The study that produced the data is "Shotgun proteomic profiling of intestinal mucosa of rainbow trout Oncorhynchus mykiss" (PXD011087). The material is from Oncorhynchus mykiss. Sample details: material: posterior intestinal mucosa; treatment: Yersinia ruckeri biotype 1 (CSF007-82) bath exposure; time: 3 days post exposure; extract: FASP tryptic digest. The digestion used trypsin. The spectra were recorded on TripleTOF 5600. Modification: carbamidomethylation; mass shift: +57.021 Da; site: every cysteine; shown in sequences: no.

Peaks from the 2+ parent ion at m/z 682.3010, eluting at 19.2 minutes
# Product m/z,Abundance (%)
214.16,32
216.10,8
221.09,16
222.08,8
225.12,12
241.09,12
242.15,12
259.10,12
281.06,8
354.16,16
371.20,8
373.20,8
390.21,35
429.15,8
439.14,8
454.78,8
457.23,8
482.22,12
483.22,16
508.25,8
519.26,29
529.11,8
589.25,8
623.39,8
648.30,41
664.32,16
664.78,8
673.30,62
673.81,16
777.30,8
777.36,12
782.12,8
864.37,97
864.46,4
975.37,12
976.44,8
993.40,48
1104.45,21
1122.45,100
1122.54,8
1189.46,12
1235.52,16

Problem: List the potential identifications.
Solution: QLEESEEESQR
Estimated confidence: high

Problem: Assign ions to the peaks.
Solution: 214.16 [a2] | 225.12 [b2-NH3] | 242.15 [b2] | 371.20 [b3] | 390.21 [y3] | 482.22 [b4-H2O] | 483.22 [b4-NH3] | 519.26 [y4] | 648.30 [y5] | 673.30 [prec-H2O++] | 864.37 [y7] | 993.40 [y8] | 1104.45 [y9-H2O] | 1122.45 [y9] | 1235.52 [y10]

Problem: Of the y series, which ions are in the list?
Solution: y3, y4, y5, y7, y8, y9 and y10.

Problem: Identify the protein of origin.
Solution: Myosin heavy chain 11 (LOC110485728, A0A8C7P4U3), residues 1890 to 1900; it is shared, with other genes numbering 1.

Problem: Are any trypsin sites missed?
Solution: Missed cleavages: none.

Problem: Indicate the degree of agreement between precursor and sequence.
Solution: m/z calculated: 682.3022. Resulting error: -1.8 ppm.